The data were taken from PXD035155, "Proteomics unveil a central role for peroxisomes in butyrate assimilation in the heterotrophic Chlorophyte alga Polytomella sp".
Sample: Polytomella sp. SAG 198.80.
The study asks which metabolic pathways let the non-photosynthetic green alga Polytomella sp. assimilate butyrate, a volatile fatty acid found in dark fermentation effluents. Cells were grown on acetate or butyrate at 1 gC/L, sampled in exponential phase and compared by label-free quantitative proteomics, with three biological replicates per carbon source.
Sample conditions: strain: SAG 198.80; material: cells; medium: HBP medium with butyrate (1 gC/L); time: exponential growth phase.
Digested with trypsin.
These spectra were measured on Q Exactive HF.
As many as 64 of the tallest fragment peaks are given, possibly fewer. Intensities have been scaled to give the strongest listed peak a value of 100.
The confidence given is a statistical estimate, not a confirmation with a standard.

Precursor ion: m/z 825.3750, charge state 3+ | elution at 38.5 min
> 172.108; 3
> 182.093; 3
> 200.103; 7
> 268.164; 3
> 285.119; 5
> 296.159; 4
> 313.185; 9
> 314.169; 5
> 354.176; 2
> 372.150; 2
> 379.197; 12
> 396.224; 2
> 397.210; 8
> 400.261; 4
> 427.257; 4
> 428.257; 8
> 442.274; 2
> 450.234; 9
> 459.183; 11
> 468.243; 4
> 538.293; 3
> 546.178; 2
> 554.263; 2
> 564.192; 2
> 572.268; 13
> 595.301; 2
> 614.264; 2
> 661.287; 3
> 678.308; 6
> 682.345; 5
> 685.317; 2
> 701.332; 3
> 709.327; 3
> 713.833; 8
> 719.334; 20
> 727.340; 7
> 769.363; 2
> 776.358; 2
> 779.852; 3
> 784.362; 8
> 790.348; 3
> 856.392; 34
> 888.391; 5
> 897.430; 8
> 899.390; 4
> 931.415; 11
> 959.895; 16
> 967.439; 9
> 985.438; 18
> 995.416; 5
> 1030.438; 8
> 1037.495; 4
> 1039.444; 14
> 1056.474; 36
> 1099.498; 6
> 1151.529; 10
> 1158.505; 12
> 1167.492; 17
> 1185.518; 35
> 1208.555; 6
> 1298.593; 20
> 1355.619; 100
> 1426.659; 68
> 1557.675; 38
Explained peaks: 1355.619 is y12 | 1426.659 is y13 | 1557.675 is y14 | 1056.474 is y9 | 1185.518 is y10 | 856.392 is y7 | 719.334 is y6 | 1298.593 is y11 | 985.438 is y8 | 1167.492 is y10-H2O | 959.895 is y18(2+) | 572.268 is y5 | 1158.505 is b13-H2O | 459.183 is y4 | 967.439 is y8-H2O | 313.185 is b3 | 397.210 is b4-NH3 | 1030.438 is b11-H2O | 713.833 is y13(2+) | 200.103 is b2 | 678.308 is y12(2+) | 285.119 is y2 | 995.416 is y19(2+) | 682.345 is b8-H2O | 314.169 is int. LEA | 296.159 is b3-NH3 | 899.390 is b10-H2O | 468.243 is b5-NH3 | 172.108 is a2 | 538.293 is b6-H2O | 701.332 is y6-H2O | 182.093 is b2-H2O | 372.150 is y3 | 554.263 is y5-H2O | 396.224 is b4-H2O
Possible sequences: {"QAITAAGSGC[Carbamidomethyl]MAGLEAEHFISSHE": "99%"}
PTMs: carbamidomethylation on C10
Monoisotopic mass: 2473.1002 Da
Backbone bonds with an ion: 17 of 23
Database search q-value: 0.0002
Protein: Thioredoxin reductase (PPAR00522_LOCUS14287, A0A7S0V3V0)